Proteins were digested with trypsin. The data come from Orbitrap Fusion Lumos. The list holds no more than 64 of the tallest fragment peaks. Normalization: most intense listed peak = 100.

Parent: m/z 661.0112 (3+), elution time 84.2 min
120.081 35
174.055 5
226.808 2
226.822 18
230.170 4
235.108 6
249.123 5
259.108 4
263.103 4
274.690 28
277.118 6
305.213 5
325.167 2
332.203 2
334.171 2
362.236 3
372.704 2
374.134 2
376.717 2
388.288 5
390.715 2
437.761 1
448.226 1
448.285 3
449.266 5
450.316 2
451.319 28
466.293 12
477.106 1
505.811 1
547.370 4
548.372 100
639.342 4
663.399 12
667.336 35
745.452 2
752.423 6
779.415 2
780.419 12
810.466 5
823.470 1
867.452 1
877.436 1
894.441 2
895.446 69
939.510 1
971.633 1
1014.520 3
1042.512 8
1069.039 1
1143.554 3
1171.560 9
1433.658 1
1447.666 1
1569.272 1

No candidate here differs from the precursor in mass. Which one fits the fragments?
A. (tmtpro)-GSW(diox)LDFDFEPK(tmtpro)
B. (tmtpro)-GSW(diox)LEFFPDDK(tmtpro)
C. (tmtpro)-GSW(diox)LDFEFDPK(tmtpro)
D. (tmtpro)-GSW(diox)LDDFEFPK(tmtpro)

C. Series b and y, matched ions: 11 for A, 5 for B, 15 for C and 9 for D.

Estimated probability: 90%
Annotated peaks:
m/z 120.081: imm F
m/z 235.108: int(DF-CO)
m/z 249.123: int(FE-CO)
m/z 259.108: int(FE-H2O)
m/z 263.103: int(DF)
m/z 274.690: y(2)^2
m/z 277.118: int(FE)
m/z 305.213: cleaved tag
m/z 332.203: y(3)^2
m/z 362.236: b(1)
m/z 449.266: b(2)
m/z 451.319: y(1)
m/z 548.372: y(2)
m/z 639.342: a(3)
m/z 663.399: y(3)
m/z 667.336: b(3)
m/z 752.423: a(4)
m/z 780.419: b(4)
m/z 810.466: y(4)
m/z 867.452: a(5)
m/z 877.436: b(5)-H2O
m/z 895.446: b(5)
m/z 939.510: y(5)
m/z 1014.520: a(6)
m/z 1042.512: b(6)
m/z 1171.560: b(7)
m/z 1433.658: b(9)